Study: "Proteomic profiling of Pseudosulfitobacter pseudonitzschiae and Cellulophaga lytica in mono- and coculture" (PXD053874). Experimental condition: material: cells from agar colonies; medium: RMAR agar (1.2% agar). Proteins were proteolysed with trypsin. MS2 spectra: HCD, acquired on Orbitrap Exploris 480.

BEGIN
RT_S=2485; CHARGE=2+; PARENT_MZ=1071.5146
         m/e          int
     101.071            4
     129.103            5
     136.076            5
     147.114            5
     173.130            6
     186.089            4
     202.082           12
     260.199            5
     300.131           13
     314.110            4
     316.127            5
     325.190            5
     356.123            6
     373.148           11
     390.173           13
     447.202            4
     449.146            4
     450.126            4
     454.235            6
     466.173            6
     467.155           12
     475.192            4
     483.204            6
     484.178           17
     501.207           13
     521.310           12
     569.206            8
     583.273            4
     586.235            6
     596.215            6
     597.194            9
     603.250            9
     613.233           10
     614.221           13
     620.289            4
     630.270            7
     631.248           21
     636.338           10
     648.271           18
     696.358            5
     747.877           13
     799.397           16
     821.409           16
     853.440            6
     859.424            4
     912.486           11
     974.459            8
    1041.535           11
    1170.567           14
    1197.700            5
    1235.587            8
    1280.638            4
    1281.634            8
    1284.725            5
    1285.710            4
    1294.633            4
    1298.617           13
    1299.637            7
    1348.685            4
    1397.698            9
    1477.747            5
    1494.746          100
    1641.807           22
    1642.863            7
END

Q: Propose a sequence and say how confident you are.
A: SNNGQFPVQEELYDNFIK (confidence 99%)

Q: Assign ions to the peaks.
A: 101.07 is immonium Q; 129.10 is y1-H2O; 136.08 is immonium Y; 147.11 is y1; 186.09 is int. GQ; 202.08 is b2; 260.20 is y2; 300.13 is int. NGQ; 316.13 is b3; 325.19 is int. PVQ; 356.12 is b4-NH3; 373.15 is b4; 447.20 is int. NGQF; 483.20 is b5-H2O; 484.18 is b5-NH3; 501.21 is b5; 521.31 is y4; 583.27 is int. PVQEE; 630.27 is b6-H2O; 631.25 is b6-NH3; 636.34 is y5; 648.27 is b6; 696.36 is int. PVQEEL; 747.88 is y12++; 799.40 is y6; 821.41 is y13++; 912.49 is y7; 1041.54 is y8; 1170.57 is y9; 1280.64 is y10-H2O; 1298.62 is y10; 1397.70 is y11; 1477.75 is y12-NH3; 1494.75 is y12; 1641.81 is y13

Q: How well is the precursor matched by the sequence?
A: Calculated m/z: 1071.5106; error: +3.8 ppm.

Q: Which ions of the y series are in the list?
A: y1, y2, y4, y5, y6, y7, y8, y9, y10, y11, y12 and y13.

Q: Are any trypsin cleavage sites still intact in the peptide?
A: No site was missed.